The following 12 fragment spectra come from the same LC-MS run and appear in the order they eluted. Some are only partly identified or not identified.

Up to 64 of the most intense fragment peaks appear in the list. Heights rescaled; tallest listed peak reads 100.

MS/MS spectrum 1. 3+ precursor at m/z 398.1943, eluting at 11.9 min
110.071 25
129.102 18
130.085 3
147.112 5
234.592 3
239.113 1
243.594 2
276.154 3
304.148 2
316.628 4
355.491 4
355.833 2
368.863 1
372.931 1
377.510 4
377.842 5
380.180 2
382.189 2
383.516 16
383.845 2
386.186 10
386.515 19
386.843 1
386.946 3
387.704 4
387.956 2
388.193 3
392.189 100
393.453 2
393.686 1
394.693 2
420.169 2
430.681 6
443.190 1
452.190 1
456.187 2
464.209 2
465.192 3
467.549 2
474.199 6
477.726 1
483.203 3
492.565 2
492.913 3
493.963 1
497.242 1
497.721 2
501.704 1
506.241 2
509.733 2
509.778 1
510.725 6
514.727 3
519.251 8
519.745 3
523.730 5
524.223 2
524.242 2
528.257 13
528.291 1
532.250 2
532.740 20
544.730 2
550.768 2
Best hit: HTLNQIDSVK with a calcium ion in place of two protons (+37.947 Da); the site is not settled (highly likely)
From protein: Alpha-2-HS-glycoprotein (AHSG, P12763); Protein positions: 58-67; Precursor neutral mass: 1191.561 Da
Peak identities:
110.071 25 immonium H
129.102 18 y1-H2O+
130.085 3 y1-NH3+
147.112 5 y1+
234.592 3 y4-H2O++
239.113 1 b2+
243.594 2 y4++
276.154 3 unassigned
304.148 2 unassigned
316.628 4 unassigned
355.491 4 unassigned
355.833 2 unassigned
368.863 1 unassigned
372.931 1 unassigned
377.510 4 unassigned
377.842 5 unassigned
380.180 2 unassigned
382.189 2 unassigned
383.516 16 unassigned
383.845 2 unassigned
386.186 10 unassigned
386.515 19 unassigned
386.843 1 unassigned
386.946 3 unassigned
387.704 4 unassigned
387.956 2 unassigned
388.193 3 unassigned
392.189 100 prec-H2O+++
393.453 2 unassigned
393.686 1 unassigned
394.693 2 unassigned
420.169 2 unassigned
430.681 6 b7++
443.190 1 unassigned
452.190 1 unassigned
456.187 2 unassigned
464.209 2 unassigned
465.192 3 b8-H2O++
467.549 2 unassigned
474.199 6 b8++
477.726 1 y8++
483.203 3 unassigned
492.565 2 unassigned
492.913 3 unassigned
493.963 1 unassigned
497.242 1 unassigned
497.721 2 unassigned
501.704 1 unassigned
506.241 2 unassigned
509.733 2 unassigned
509.778 1 unassigned
510.725 6 unassigned
514.727 3 b9-H2O++
519.251 8 y9-H2O++
519.745 3 y9-NH3++
523.730 5 b9++
524.223 2 unassigned
524.242 2 unassigned
528.257 13 y9++
528.291 1 unassigned
532.250 2 unassigned
532.740 20 unassigned
544.730 2 unassigned
550.768 2 unassigned

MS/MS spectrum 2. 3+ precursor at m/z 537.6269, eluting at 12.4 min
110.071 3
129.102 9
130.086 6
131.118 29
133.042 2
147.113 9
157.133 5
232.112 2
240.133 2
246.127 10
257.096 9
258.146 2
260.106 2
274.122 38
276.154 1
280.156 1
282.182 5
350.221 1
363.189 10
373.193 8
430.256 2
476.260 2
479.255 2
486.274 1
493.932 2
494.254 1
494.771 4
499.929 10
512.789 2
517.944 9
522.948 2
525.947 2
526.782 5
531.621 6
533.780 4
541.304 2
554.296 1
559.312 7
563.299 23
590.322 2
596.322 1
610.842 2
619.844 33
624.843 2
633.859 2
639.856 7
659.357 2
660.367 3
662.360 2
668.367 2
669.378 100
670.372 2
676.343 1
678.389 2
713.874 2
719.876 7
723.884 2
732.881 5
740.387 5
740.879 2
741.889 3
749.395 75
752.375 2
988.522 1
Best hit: KMWITAFC[Carbamidomethyl]K[Carbamidomethyl]QIK (less likely)
Precursor neutral mass: 1609.859 Da
Peak identities:
110.071 3 unassigned
129.102 9 y1-H2O+
130.086 6 y1-NH3+
131.118 29 unassigned
133.042 2 immonium C(cam)
147.113 9 y1+
157.133 5 unassigned
232.112 2 unassigned
240.133 2 unassigned
246.127 10 unassigned
257.096 9 unassigned
258.146 2 unassigned
260.106 2 unassigned
274.122 38 unassigned
276.154 1 unassigned
280.156 1 b4++
282.182 5 unassigned
350.221 1 unassigned
363.189 10 unassigned
373.193 8 unassigned
430.256 2 unassigned
476.260 2 y7++
479.255 2 unassigned
486.274 1 unassigned
493.932 2 unassigned
494.254 1 unassigned
494.771 4 unassigned
499.929 10 unassigned
512.789 2 unassigned
517.944 9 unassigned
522.948 2 unassigned
525.947 2 unassigned
526.782 5 y8++
531.621 6 prec-H2O+++
533.780 4 unassigned
541.304 2 b4-H2O+
554.296 1 unassigned
559.312 7 b4+
563.299 23 unassigned
590.322 2 unassigned
596.322 1 unassigned
610.842 2 unassigned
619.844 33 unassigned
624.843 2 unassigned
633.859 2 unassigned
639.856 7 unassigned
659.357 2 unassigned
660.367 3 unassigned
662.360 2 unassigned
668.367 2 unassigned
669.378 100 unassigned
670.372 2 unassigned
676.343 1 b10++
678.389 2 unassigned
713.874 2 unassigned
719.876 7 unassigned
723.884 2 b11-H2O++
732.881 5 b11++
740.387 5 unassigned
740.879 2 unassigned
741.889 3 y11++
749.395 75 unassigned
752.375 2 unassigned
988.522 1 unassigned

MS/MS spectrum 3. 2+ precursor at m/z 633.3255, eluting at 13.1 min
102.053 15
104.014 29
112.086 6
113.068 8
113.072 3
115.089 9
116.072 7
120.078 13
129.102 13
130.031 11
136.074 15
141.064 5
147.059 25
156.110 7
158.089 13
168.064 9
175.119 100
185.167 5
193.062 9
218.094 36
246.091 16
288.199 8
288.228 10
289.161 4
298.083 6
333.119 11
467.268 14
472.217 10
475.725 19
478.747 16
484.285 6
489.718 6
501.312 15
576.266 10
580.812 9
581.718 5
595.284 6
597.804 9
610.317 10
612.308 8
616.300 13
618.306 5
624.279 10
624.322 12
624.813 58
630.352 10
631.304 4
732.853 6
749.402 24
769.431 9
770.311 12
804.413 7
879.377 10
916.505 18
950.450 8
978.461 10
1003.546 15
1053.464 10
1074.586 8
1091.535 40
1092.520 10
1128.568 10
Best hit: C[Propionamide]ASFRENVLR (more likely than not)
Precursor neutral mass: 1264.636 Da
Peak identities:
102.053 15 immonium E
104.014 29 unassigned
112.086 6 immonium R-NH3
113.068 8 unassigned
113.072 3 unassigned
115.089 9 unassigned
116.072 7 unassigned
120.078 13 immonium F
129.102 13 unassigned
130.031 11 unassigned
136.074 15 unassigned
141.064 5 unassigned
147.059 25 a1+
156.110 7 unassigned
158.089 13 unassigned
168.064 9 unassigned
175.119 100 y1+
185.167 5 unassigned
193.062 9 unassigned
218.094 36 a2+
246.091 16 b2+
288.199 8 y2+
288.228 10 unassigned
289.161 4 unassigned
298.083 6 unassigned
333.119 11 b3+
467.268 14 y7++
472.217 10 unassigned
475.725 19 unassigned
478.747 16 unassigned
484.285 6 y4-NH3+
489.718 6 b8++
501.312 15 y4+
576.266 10 unassigned
580.812 9 unassigned
581.718 5 unassigned
595.284 6 unassigned
597.804 9 unassigned
610.317 10 unassigned
612.308 8 unassigned
616.300 13 unassigned
618.306 5 unassigned
624.279 10 unassigned
624.322 12 prec-H2O++
624.813 58 prec-NH3++
630.352 10 y5+
631.304 4 unassigned
732.853 6 unassigned
749.402 24 unassigned
769.431 9 y6-NH3+
770.311 12 unassigned
804.413 7 unassigned
879.377 10 b7+
916.505 18 y7-NH3+
950.450 8 a8+
978.461 10 b8+
1003.546 15 y8-NH3+
1053.464 10 unassigned
1074.586 8 y9-NH3+
1091.535 40 b9+
1092.520 10 unassigned
1128.568 10 unassigned

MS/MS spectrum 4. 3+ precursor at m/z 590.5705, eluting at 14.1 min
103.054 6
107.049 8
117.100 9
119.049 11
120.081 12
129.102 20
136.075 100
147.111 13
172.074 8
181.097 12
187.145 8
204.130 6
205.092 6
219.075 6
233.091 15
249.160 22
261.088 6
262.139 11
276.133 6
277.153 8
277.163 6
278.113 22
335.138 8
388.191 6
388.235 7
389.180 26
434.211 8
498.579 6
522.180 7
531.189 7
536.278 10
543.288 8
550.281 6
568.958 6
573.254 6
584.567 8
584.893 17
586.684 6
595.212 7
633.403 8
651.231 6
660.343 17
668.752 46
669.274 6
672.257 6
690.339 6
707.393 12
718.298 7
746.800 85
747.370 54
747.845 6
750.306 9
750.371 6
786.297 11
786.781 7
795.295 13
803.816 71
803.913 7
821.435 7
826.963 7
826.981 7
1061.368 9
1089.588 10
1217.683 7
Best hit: YNGVFQEC[Carbamidomethyl]C[Carbamidomethyl]QAEDK and a sodium ion in place of a proton (+21.982 Da), position not fixed by the fragments (highly likely)
From protein: Albumin (ALB, P02769); Protein positions: 184-197; Precursor neutral mass: 1768.690 Da
Peak identities:
103.054 6 unassigned
107.049 8 unassigned
117.100 9 unassigned
119.049 11 unassigned
120.081 12 immonium F
129.102 20 y1-H2O+
136.075 100 immonium Y
147.111 13 y1+
172.074 8 NG internal
181.097 12 unassigned
187.145 8 unassigned
204.130 6 unassigned
205.092 6 unassigned
219.075 6 unassigned
233.091 15 unassigned
249.160 22 unassigned
261.088 6 b2-NH3+
262.139 11 y2+
276.133 6 FQ internal
277.153 8 unassigned
277.163 6 unassigned
278.113 22 b2+
335.138 8 b3+
388.191 6 unassigned
388.235 7 unassigned
389.180 26 unassigned
434.211 8 b4+
498.579 6 unassigned
522.180 7 y8-H2O++
531.189 7 y8++
536.278 10 unassigned
543.288 8 unassigned
550.281 6 unassigned
568.958 6 unassigned
573.254 6 y5-NH3+
584.567 8 prec-H2O+++
584.893 17 prec-NH3+++
586.684 6 unassigned
595.212 7 y9++
633.403 8 unassigned
651.231 6 unassigned
660.343 17 unassigned
668.752 46 y10++
669.274 6 unassigned
672.257 6 unassigned
690.339 6 unassigned
707.393 12 unassigned
718.298 7 unassigned
746.800 85 y12++
747.370 54 unassigned
747.845 6 unassigned
750.306 9 y6+
750.371 6 unassigned
786.297 11 unassigned
786.781 7 unassigned
795.295 13 y13-NH3++
803.816 71 y13++
803.913 7 unassigned
821.435 7 unassigned
826.963 7 unassigned
826.981 7 unassigned
1061.368 9 y8+
1089.588 10 unassigned
1217.683 7 unassigned

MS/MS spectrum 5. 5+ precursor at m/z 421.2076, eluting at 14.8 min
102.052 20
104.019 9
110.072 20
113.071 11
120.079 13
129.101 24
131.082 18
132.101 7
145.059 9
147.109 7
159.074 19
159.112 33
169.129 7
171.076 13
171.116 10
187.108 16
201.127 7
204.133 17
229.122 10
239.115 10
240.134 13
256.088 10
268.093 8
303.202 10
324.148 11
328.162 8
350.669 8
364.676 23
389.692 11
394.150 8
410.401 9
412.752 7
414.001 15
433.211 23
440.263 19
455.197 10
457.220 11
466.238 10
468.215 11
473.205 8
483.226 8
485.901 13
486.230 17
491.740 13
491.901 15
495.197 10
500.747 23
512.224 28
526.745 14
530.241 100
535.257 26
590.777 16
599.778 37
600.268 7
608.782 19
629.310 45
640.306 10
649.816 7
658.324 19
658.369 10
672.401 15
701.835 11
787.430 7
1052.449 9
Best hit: HTFSGVASVESS[Dehydrated]SGEAFHVGK (more likely than not); else HTFSGVASVES[Dehydrated]SSGEAFHVGK (less likely); else HTFSGVASVE[Dehydrated]SSSGEAFHVGK (less likely); else HTFSGVASVESSS[Dehydrated]GEAFHVGK (less likely)
The fragments leave the site open.
From protein: Alpha-2-HS-glycoprotein (AHSG, P12763); Protein positions: 313-333; Precursor neutral mass: 2101.002 Da
Peak identities for the first candidate:
102.052 20 unassigned
104.019 9 unassigned
110.072 20 immonium H
113.071 11 unassigned
120.079 13 immonium F
129.101 24 y1-H2O+
131.082 18 unassigned
132.101 7 unassigned
145.059 9 unassigned
147.109 7 unassigned
159.074 19 unassigned
159.112 33 unassigned
169.129 7 unassigned
171.076 13 unassigned
171.116 10 unassigned
187.108 16 y2-NH3+
201.127 7 unassigned
204.133 17 y2+
229.122 10 unassigned
239.115 10 b2+
240.134 13 unassigned
256.088 10 unassigned
268.093 8 unassigned
303.202 10 y3+
324.148 11 unassigned
328.162 8 unassigned
350.669 8 b7++
364.676 23 unassigned
389.692 11 unassigned
394.150 8 unassigned
410.401 9 unassigned
412.752 7 unassigned
414.001 15 unassigned
433.211 23 unassigned
440.263 19 y4+
455.197 10 b4-H2O+
457.220 11 unassigned
466.238 10 y9++
468.215 11 unassigned
473.205 8 b4+
483.226 8 unassigned
485.901 13 unassigned
486.230 17 unassigned
491.740 13 y10-H2O++
491.901 15 y15+++
495.197 10 unassigned
500.747 23 y10++
512.224 28 b5-H2O+
526.745 14 unassigned
530.241 100 b5+
535.257 26 y11-H2O++
590.777 16 unassigned
599.778 37 y12-H2O++
600.268 7 y12-NH3++
608.782 19 y12++
629.310 45 b6+
640.306 10 unassigned
649.816 7 y13-NH3++
658.324 19 y13++
658.369 10 y6+
672.401 15 unassigned
701.835 11 y14++
787.430 7 unassigned
1052.449 9 unassigned

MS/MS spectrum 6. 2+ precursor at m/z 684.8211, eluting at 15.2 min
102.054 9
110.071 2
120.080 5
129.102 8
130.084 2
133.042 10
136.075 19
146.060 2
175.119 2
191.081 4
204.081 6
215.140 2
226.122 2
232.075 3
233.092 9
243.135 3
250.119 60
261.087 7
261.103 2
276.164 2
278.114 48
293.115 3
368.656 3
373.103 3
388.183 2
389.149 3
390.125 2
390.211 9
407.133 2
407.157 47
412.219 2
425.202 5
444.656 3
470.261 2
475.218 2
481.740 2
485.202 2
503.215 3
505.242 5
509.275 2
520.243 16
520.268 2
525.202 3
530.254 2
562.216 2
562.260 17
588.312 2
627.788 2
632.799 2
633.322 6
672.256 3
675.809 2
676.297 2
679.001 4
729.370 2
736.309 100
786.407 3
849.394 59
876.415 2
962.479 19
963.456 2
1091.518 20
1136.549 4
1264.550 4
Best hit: NYELLC[Propionamide]GDNTR (highly likely)
Modifications: propionamide on C6; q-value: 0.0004; From protein: Serotransferrin (TF, Q29443); Protein positions: 245-255; Precursor neutral mass: 1367.628 Da; Order not shown by the fragments: none
Peak identities:
102.054 9 immonium E
110.071 2 unassigned
120.080 5 unassigned
129.102 8 unassigned
130.084 2 unassigned
133.042 10 unassigned
136.075 19 immonium Y
146.060 2 unassigned
175.119 2 y1+
191.081 4 unassigned
204.081 6 C[Propionamide]G-CO internal
215.140 2 EL-CO internal
226.122 2 unassigned
232.075 3 C[Propionamide]G internal
233.092 9 unassigned
243.135 3 EL internal
250.119 60 a2+
261.087 7 b2-NH3+
261.103 2 unassigned
276.164 2 y2+
278.114 48 b2+
293.115 3 YE internal
368.656 3 y6++
373.103 3 unassigned
388.183 2 unassigned
389.149 3 b3-H2O+
390.125 2 b3-NH3+
390.211 9 y3+
407.133 2 unassigned
407.157 47 b3+
412.219 2 unassigned
425.202 5 y7++
444.656 3 unassigned
470.261 2 unassigned
475.218 2 unassigned
481.740 2 y8++
485.202 2 unassigned
503.215 3 b4-NH3+
505.242 5 y4+
509.275 2 unassigned
520.243 16 b4+
520.268 2 unassigned
525.202 3 unassigned
530.254 2 unassigned
562.216 2 unassigned
562.260 17 y5+
588.312 2 unassigned
627.788 2 y10++
632.799 2 unassigned
633.322 6 b5+
672.256 3 unassigned
675.809 2 prec-H2O++
676.297 2 prec-NH3++
679.001 4 unassigned
729.370 2 unassigned
736.309 100 y6+
786.407 3 unassigned
849.394 59 y7+
876.415 2 unassigned
962.479 19 y8+
963.456 2 unassigned
1091.518 20 y9+
1136.549 4 unassigned
1264.550 4 unassigned

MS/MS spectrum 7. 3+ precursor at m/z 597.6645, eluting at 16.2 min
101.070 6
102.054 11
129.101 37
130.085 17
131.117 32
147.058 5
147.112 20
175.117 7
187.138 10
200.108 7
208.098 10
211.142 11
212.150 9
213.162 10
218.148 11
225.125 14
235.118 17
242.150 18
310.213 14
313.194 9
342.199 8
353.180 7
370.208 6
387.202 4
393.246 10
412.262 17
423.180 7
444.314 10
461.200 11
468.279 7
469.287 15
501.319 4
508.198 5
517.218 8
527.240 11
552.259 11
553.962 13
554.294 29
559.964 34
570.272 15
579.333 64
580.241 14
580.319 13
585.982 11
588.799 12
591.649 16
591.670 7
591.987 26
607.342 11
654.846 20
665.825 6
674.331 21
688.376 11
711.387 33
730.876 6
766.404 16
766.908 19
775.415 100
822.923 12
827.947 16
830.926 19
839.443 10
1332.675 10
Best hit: LQQLEDKLNNELLAK and a sodium ion in place of a proton (+21.982 Da), position not fixed by the fragments (highly likely)
From protein: Alpha-1-antiproteinase (SERPINA1, P34955); Protein positions: 282-296; Precursor neutral mass: 1789.972 Da
Peak identities:
101.070 6 immonium Q
102.054 11 immonium E
129.101 37 y1-H2O+
130.085 17 y1-NH3+
131.117 32 unassigned
147.058 5 unassigned
147.112 20 y1+
175.117 7 unassigned
187.138 10 unassigned
200.108 7 unassigned
208.098 10 unassigned
211.142 11 unassigned
212.150 9 unassigned
213.162 10 unassigned
218.148 11 y2+
225.125 14 b2-NH3+
235.118 17 unassigned
242.150 18 b2+
310.213 14 unassigned
313.194 9 unassigned
342.199 8 unassigned
353.180 7 b3-NH3+
370.208 6 b3+
387.202 4 unassigned
393.246 10 unassigned
412.262 17 unassigned
423.180 7 unassigned
444.314 10 y4+
461.200 11 unassigned
468.279 7 unassigned
469.287 15 unassigned
501.319 4 unassigned
508.198 5 QLE[Cation:Na]D internal
517.218 8 unassigned
527.240 11 unassigned
552.259 11 unassigned
553.962 13 unassigned
554.294 29 unassigned
559.964 34 y14+++
570.272 15 unassigned
579.333 64 y10++
580.241 14 unassigned
580.319 13 unassigned
585.982 11 unassigned
588.799 12 unassigned
591.649 16 prec-H2O+++
591.670 7 unassigned
591.987 26 prec-NH3+++
607.342 11 unassigned
654.846 20 y11++
665.825 6 b11-NH3++
674.331 21 b11++
688.376 11 unassigned
711.387 33 y12++
730.876 6 b12++
766.404 16 y13-H2O++
766.908 19 y13-NH3++
775.415 100 y13++
822.923 12 b14++
827.947 16 unassigned
830.926 19 y14-NH3++
839.443 10 y14++
1332.675 10 unassigned

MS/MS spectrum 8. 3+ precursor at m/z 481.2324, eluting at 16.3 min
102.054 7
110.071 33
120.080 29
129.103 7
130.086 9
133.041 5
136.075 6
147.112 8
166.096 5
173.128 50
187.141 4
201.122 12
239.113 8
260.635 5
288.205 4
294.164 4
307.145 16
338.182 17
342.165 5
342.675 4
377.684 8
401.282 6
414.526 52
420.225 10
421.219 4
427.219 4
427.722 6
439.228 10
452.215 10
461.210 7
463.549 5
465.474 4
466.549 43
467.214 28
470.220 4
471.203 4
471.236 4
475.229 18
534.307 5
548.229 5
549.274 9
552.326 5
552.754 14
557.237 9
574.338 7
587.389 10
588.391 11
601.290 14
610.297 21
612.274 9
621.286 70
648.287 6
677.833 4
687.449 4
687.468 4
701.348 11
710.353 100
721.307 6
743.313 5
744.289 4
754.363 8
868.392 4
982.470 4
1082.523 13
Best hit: SLHTLFGDELC[Carbamidomethyl]K + a sodium ion in place of a proton (+21.982 Da) (site open) (highly likely)
From protein: Albumin (ALB, P02769); Protein positions: 89-100; Precursor neutral mass: 1440.675 Da
Peak identities:
102.054 7 immonium E
110.071 33 immonium H
120.080 29 immonium F
129.103 7 y1-H2O+
130.086 9 y1-NH3+
133.041 5 immonium C(cam)
136.075 6 unassigned
147.112 8 y1+
166.096 5 unassigned
173.128 50 a2+
187.141 4 unassigned
201.122 12 b2+
239.113 8 HT internal
260.635 5 unassigned
288.205 4 unassigned
294.164 4 unassigned
307.145 16 y2+
338.182 17 b3+
342.165 5 unassigned
342.675 4 unassigned
377.684 8 unassigned
401.282 6 unassigned
414.526 52 y10+++
420.225 10 y3+
421.219 4 b4-H2O+
427.219 4 unassigned
427.722 6 unassigned
439.228 10 b4+
452.215 10 unassigned
461.210 7 unassigned
463.549 5 unassigned
465.474 4 unassigned
466.549 43 unassigned
467.214 28 unassigned
470.220 4 unassigned
471.203 4 unassigned
471.236 4 unassigned
475.229 18 prec-H2O+++
534.307 5 b5-H2O+
548.229 5 unassigned
549.274 9 y4+
552.326 5 unassigned
552.754 14 y9++
557.237 9 unassigned
574.338 7 unassigned
587.389 10 unassigned
588.391 11 unassigned
601.290 14 unassigned
610.297 21 unassigned
612.274 9 y10-H2O++
621.286 70 y10++
648.287 6 b11++
677.833 4 y11++
687.449 4 unassigned
687.468 4 unassigned
701.348 11 unassigned
710.353 100 unassigned
721.307 6 unassigned
743.313 5 y6+
744.289 4 unassigned
754.363 8 unassigned
868.392 4 unassigned
982.470 4 unassigned
1082.523 13 unassigned

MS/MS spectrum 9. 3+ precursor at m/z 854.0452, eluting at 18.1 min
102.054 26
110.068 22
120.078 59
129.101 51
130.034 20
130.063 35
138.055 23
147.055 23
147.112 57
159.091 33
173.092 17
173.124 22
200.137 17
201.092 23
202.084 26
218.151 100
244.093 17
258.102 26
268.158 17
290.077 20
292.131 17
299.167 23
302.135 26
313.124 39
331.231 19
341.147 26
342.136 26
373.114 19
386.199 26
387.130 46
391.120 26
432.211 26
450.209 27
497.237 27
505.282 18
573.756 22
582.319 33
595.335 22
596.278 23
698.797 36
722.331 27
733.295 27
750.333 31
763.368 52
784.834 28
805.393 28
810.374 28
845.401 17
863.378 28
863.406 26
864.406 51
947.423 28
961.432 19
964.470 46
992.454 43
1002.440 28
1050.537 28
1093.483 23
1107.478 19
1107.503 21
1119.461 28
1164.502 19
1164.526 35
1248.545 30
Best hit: WSGFSGGAIEC[Carbamidomethyl]ETAENTEEC[Propionamide]IAK (about even)
Precursor neutral mass: 2559.114 Da
Peak identities:
102.054 26 immonium E
110.068 22 unassigned
120.078 59 unassigned
129.101 51 unassigned
130.034 20 unassigned
130.063 35 unassigned
138.055 23 unassigned
147.055 23 unassigned
147.112 57 y1+
159.091 33 immonium W
173.092 17 unassigned
173.124 22 unassigned
200.137 17 unassigned
201.092 23 unassigned
202.084 26 SGG internal
218.151 100 y2+
244.093 17 unassigned
258.102 26 unassigned
268.158 17 unassigned
290.077 20 unassigned
292.131 17 SGF internal
299.167 23 unassigned
302.135 26 ETA internal
313.124 39 unassigned
331.231 19 y3+
341.147 26 unassigned
342.136 26 unassigned
373.114 19 unassigned
386.199 26 unassigned
387.130 46 unassigned
391.120 26 unassigned
432.211 26 unassigned
450.209 27 unassigned
497.237 27 unassigned
505.282 18 y4+
573.756 22 unassigned
582.319 33 unassigned
595.335 22 unassigned
596.278 23 unassigned
698.797 36 unassigned
722.331 27 unassigned
733.295 27 unassigned
750.333 31 unassigned
763.368 52 y6+
784.834 28 y13++
805.393 28 unassigned
810.374 28 unassigned
845.401 17 b9-H2O+
863.378 28 unassigned
863.406 26 b9+
864.406 51 unassigned
947.423 28 unassigned
961.432 19 y8-NH3+
964.470 46 unassigned
992.454 43 b10+
1002.440 28 unassigned
1050.537 28 unassigned
1093.483 23 unassigned
1107.478 19 unassigned
1107.503 21 y9+
1119.461 28 unassigned
1164.502 19 unassigned
1164.526 35 unassigned
1248.545 30 unassigned

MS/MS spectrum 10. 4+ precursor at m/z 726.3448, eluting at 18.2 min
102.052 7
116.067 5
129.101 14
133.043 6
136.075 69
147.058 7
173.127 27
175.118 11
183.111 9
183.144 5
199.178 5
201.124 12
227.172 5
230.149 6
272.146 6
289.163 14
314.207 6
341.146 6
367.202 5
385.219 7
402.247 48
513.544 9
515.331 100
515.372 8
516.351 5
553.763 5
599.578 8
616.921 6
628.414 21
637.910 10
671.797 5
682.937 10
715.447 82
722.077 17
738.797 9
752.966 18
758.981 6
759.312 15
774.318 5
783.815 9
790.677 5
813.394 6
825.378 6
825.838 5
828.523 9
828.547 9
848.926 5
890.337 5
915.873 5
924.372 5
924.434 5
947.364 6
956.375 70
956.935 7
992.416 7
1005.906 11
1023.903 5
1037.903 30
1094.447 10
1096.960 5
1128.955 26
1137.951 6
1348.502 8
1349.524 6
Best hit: C[Carbamidomethyl]C[Carbamidomethyl]TKPE[Methyl]SERM[Oxidation]PC[Carbamidomethyl]TEDYLSLILNR (less likely); else C[Carbamidomethyl]C[Carbamidomethyl]TKPESE[Methyl]RM[Oxidation]PC[Carbamidomethyl]TEDYLSLILNR (less likely); else C[Carbamidomethyl]C[Carbamidomethyl]TKPESER[Methyl]M[Oxidation]PC[Carbamidomethyl]TEDYLSLILNR (less likely); else C[Carbamidomethyl]C[Carbamidomethyl]TK[Methyl]PESERM[Oxidation]PC[Carbamidomethyl]TEDYLSLILNR (less likely)
The fragments leave the site open.
Precursor neutral mass: 2901.350 Da
Peak identities for the first candidate:
102.052 7 unassigned
116.067 5 unassigned
129.101 14 unassigned
133.043 6 a1+
136.075 69 immonium Y
147.058 7 unassigned
173.127 27 LS-CO internal
175.118 11 y1+
183.111 9 unassigned
183.144 5 unassigned
199.178 5 unassigned
201.124 12 LS internal
227.172 5 unassigned
230.149 6 TK internal
272.146 6 unassigned
289.163 14 y2+
314.207 6 LSL internal
341.146 6 unassigned
367.202 5 unassigned
385.219 7 y3-NH3+
402.247 48 y3+
513.544 9 unassigned
515.331 100 y4+
515.372 8 unassigned
516.351 5 unassigned
553.763 5 unassigned
599.578 8 b14+++
616.921 6 unassigned
628.414 21 y5+
637.910 10 b15+++
671.797 5 unassigned
682.937 10 unassigned
715.447 82 y6+
722.077 17 prec-NH3++++
738.797 9 unassigned
752.966 18 unassigned
758.981 6 b18+++
759.312 15 b18+++ iso1
774.318 5 unassigned
783.815 9 b12++
790.677 5 unassigned
813.394 6 unassigned
825.378 6 unassigned
825.838 5 unassigned
828.523 9 y7+
828.547 9 unassigned
848.926 5 unassigned
890.337 5 b14-NH3++
915.873 5 unassigned
924.372 5 unassigned
924.434 5 unassigned
947.364 6 b15-H2O++
956.375 70 b15++
956.935 7 unassigned
992.416 7 unassigned
1005.906 11 unassigned
1023.903 5 unassigned
1037.903 30 b16++
1094.447 10 b17++
1096.960 5 unassigned
1128.955 26 b18-H2O++
1137.951 6 b18++
1348.502 8 unassigned
1349.524 6 unassigned

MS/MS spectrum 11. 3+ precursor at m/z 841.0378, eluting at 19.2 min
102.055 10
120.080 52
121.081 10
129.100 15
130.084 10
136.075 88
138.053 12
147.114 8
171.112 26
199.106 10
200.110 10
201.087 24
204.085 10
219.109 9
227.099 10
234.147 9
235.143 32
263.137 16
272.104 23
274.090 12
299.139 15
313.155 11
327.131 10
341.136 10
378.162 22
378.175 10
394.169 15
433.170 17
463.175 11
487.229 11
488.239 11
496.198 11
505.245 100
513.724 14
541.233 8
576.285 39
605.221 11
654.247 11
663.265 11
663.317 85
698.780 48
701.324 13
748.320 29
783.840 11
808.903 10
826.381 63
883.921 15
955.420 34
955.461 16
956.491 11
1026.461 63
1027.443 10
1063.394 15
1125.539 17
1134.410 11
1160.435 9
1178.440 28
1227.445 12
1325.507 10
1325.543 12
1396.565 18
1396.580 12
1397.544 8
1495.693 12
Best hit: VYDYYETDEFAVAEYSAPC[Propionamide]SK (more likely than not)
Precursor neutral mass: 2520.092 Da
Peak identities:
102.055 10 immonium E
120.080 52 immonium F
121.081 10 immonium F iso1
129.100 15 unassigned
130.084 10 y1-NH3+
136.075 88 immonium Y
138.053 12 unassigned
147.114 8 y1+
171.112 26 AV internal
199.106 10 unassigned
200.110 10 unassigned
201.087 24 AE internal
204.085 10 unassigned
219.109 9 unassigned
227.099 10 unassigned
234.147 9 y2+
235.143 32 a2+
263.137 16 b2+
272.104 23 unassigned
274.090 12 unassigned
299.139 15 unassigned
313.155 11 unassigned
327.131 10 unassigned
341.136 10 unassigned
378.162 22 b3+
378.175 10 unassigned
394.169 15 unassigned
433.170 17 unassigned
463.175 11 unassigned
487.229 11 y4-H2O+
488.239 11 unassigned
496.198 11 unassigned
505.245 100 y4+
513.724 14 y9++
541.233 8 b4+
576.285 39 y5+
605.221 11 unassigned
654.247 11 unassigned
663.265 11 unassigned
663.317 85 y6+
698.780 48 unassigned
701.324 13 unassigned
748.320 29 unassigned
783.840 11 unassigned
808.903 10 unassigned
826.381 63 y7+
883.921 15 unassigned
955.420 34 y8+
955.461 16 unassigned
956.491 11 unassigned
1026.461 63 y9+
1027.443 10 unassigned
1063.394 15 unassigned
1125.539 17 y10+
1134.410 11 unassigned
1160.435 9 b9-H2O+
1178.440 28 b9+
1227.445 12 unassigned
1325.507 10 b10+
1325.543 12 unassigned
1396.565 18 b11+
1396.580 12 unassigned
1397.544 8 unassigned
1495.693 12 unassigned

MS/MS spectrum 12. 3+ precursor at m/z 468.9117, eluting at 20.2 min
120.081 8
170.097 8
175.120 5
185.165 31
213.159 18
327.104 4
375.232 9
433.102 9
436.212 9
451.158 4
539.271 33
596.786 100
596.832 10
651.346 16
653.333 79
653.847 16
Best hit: VLDQYIFELSR + a sodium ion in place of a proton (+21.982 Da) (site open) (highly likely)
From protein: Vitamin D-binding protein (GC, Q3MHN5); Protein positions: 341-351; Precursor neutral mass: 1403.713 Da
Peak identities:
120.081 8 immonium F
170.097 8 unassigned
175.120 5 y1+
185.165 31 a2+
213.159 18 b2+
327.104 4 unassigned
375.232 9 y3+
433.102 9 unassigned
436.212 9 unassigned
451.158 4 unassigned
539.271 33 y8++
596.786 100 y9++
596.832 10 unassigned
651.346 16 unassigned
653.333 79 y10++
653.847 16 unassigned

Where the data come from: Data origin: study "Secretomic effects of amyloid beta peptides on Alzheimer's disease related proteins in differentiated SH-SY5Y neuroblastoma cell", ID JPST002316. Derived from Homo sapiens. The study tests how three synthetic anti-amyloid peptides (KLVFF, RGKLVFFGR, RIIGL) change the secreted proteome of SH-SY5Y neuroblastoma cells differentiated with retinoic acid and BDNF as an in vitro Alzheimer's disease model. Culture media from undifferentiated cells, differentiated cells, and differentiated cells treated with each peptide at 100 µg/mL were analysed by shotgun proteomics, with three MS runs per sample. Conditions of this sample: strain: SH-SY5Y; material: culture medium (secretome); differentiation: retinoic acid and BDNF; dose: 100 µg/mL; medium: DMEM with 10% FBS; method: nanoLC ZenoTOF 7600 DDA. Protein digestion was performed with trypsin. Acquired with HCD fragmentation.